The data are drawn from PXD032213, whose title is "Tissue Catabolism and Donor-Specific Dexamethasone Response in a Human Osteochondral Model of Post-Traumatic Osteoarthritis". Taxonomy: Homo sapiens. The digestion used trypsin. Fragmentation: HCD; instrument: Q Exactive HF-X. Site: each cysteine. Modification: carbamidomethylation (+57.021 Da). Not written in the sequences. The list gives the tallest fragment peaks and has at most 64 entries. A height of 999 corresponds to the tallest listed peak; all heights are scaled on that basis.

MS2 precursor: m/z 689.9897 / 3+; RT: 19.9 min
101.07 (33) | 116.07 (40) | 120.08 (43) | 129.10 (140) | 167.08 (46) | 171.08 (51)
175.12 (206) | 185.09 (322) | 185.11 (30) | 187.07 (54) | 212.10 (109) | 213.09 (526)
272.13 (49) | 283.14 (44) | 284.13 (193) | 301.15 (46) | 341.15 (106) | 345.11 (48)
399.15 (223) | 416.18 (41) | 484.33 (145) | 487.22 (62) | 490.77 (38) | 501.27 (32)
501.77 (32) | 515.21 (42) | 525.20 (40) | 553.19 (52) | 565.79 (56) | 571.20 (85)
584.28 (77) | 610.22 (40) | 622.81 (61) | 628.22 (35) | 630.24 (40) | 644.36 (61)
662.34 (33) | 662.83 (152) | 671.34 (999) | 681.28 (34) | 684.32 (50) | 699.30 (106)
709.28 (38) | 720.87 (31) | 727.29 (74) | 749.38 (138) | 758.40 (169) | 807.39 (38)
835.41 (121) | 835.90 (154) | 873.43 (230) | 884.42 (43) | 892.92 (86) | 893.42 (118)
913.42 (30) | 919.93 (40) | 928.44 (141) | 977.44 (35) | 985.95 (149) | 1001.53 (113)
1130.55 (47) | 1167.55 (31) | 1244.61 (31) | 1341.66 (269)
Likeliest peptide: PDADGDGVPNEKDNCPLVR (prob. 99%)
Theoretical neutral mass: 2066.9327 Da
Intensity explained: 87%
Cleavages seen: 15 of 18
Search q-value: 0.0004
Protein: Cartilage oligomeric matrix protein (COMP, P49747)
Species: Homo sapiens
Neutral mass: 2066.947 Da
Cleavage: one end was not made by the enzyme
Order taken from the database: G5-D6, P16-V18
Ions assigned: 175.12 [y1], 484.33 [y4], 644.36 [y5], 758.40 [y6], 873.43 [y7], 1001.53 [y8], 501.27 [y8++], 565.79 [y9++], 1244.61 [y10], 622.81 [y10++], 1341.66 [y11], 671.34 [y11++], 720.87 [y12++], 749.38 [y13++], 835.41 [y15++], 892.92 [y16++], 928.44 [y17++], 985.95 [y18++], 213.09 [b2], 284.13 [b3], 399.15 [b4], 571.20 [b6], 628.22 [b7], 727.29 [b8], 662.34 [y11-H2O++], 662.83 [y11-NH3++], 884.42 [y16-NH3++], 919.93 [y17-NH3++], 977.44 [y18-NH3++], 553.19 [b6-H2O], 610.22 [b7-H2O], 709.28 [b8-H2O], 185.09 [a2], 699.30 [a8], 684.32 [parent-NH3+++], 187.07 [DA internal], 212.10 [PN internal], 272.13 [DGV internal], 341.15 [PNE internal], 345.11 [DGDG internal], 487.22 [NEKD internal], 584.28 [PNEKD internal], 501.77 [y8++ isotope], 835.90 [y15++ isotope], 893.42 [y16++ isotope]